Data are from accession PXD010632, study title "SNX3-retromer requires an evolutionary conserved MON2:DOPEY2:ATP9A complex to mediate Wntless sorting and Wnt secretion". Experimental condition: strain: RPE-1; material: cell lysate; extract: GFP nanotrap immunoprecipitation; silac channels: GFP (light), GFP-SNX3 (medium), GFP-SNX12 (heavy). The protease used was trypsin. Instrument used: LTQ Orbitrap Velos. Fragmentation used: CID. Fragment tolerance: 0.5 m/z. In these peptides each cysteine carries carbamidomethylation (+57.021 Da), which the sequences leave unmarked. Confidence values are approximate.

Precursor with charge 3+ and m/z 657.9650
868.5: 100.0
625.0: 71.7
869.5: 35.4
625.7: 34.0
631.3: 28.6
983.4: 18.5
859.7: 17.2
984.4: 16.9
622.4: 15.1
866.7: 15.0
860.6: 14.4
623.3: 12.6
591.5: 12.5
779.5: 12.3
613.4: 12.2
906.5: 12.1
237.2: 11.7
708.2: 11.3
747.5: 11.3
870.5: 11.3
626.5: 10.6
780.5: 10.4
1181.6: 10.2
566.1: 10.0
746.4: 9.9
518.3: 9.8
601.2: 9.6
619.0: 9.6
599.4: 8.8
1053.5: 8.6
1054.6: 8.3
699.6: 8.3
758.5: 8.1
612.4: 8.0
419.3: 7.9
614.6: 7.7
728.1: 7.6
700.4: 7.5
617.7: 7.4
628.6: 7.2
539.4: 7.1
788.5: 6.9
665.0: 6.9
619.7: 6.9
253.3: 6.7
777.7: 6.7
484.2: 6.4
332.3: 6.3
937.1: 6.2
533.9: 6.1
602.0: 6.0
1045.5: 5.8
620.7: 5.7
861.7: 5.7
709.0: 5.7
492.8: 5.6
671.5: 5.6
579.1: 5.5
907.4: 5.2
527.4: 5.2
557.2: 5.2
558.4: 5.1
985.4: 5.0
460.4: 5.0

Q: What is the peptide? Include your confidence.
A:
  VHCCPHGAFCDLVHTR[Label:13C(6)] (99%)

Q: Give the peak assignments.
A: 237.2 is b2; 419.3 is y3; 460.4 is b8²⁺; 518.3 is y4; 527.4 is y8²⁺; 533.9 is b9²⁺; 557.2 is b4; 591.5 is y10²⁺; 613.4 is y5-H2O; 625.0 is y15³⁺; 631.3 is y5; 699.6 is y12-H2O²⁺; 708.2 is y12²⁺; 746.4 is y6; 779.5 is y13-H2O²⁺; 788.5 is y13²⁺; 868.5 is y14²⁺; 906.5 is y7; 907.4 is y7 isotope; 937.1 is y15²⁺; 1053.5 is y8; 1181.6 is y10